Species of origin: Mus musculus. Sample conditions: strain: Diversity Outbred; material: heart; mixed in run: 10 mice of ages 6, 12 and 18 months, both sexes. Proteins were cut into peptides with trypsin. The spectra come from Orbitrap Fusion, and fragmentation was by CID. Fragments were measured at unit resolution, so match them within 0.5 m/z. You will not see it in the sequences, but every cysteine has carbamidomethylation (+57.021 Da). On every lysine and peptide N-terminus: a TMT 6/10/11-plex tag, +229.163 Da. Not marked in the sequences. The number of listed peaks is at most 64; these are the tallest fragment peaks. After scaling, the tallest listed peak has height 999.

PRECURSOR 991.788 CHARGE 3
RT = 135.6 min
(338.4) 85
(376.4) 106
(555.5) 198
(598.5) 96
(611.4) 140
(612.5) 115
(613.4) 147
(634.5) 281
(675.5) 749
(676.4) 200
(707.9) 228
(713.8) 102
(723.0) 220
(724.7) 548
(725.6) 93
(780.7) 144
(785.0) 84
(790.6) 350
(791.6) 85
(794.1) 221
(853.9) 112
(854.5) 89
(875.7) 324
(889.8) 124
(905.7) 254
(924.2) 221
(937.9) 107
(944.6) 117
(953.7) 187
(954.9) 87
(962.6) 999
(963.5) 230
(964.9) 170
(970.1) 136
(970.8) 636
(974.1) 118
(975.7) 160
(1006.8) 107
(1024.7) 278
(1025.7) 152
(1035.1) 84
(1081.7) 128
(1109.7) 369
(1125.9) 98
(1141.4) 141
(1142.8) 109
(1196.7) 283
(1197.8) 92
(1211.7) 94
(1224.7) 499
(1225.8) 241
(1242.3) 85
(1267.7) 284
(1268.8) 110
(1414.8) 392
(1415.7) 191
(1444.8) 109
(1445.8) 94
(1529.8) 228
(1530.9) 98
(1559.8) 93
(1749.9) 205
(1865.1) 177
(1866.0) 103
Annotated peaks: {"y1": 376.4, "y4": 675.5, "y4 2+": 338.4, "y5": 790.6, "y6": 905.7, "y7": 962.6, "y8": 1109.7, "y8 2+": 555.5, "y9": 1224.7, "y11": 1444.8, "y11 2+": 723.0, "y12": 1559.8, "y12 2+": 780.7, "y13 2+": 853.9, "y14 2+": 889.8, "y16 2+": 975.7, "y20 2+": 1125.9, "b3": 611.4, "b4": 724.7, "b7": 953.7, "b8": 1024.7, "b9": 1081.7, "b10": 1196.7, "b11": 1267.7, "b11 2+": 634.5, "b12": 1414.8, "b12 2+": 707.9, "b13": 1529.8, "b14 2+": 794.1, "b15": 1749.9, "b15 2+": 875.7, "b17 2+": 1006.8, "b18 2+": 1035.1, "b22 2+": 1242.3, "y7-H2O": 944.6, "b14-H2O 2+": 785.0, "b16-H2O 2+": 924.2, "y4 isotope": 676.4, "b4 isotope": 725.6, "y5 isotope": 791.6, "b7 isotope": 954.9, "y7 isotope": 963.5, "b8 isotope": 1025.7, "b10 isotope": 1197.8, "y9 isotope": 1225.8, "b11 isotope": 1268.8, "b12 isotope": 1415.7, "y11 isotope": 1445.8, "b13 isotope": 1530.9}
Proposed peptides:
  AYFIGGDAGDAFDGYDFGDDPSDK 0.99
Modified residues: only the fixed ones; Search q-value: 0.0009; From protein: Fibrinogen gamma chain (Fgg, Q8VCM7); Position in protein: 304-327; Organism: Mus musculus; Order taken from the database: A1-F3, G5-D7, P21-S22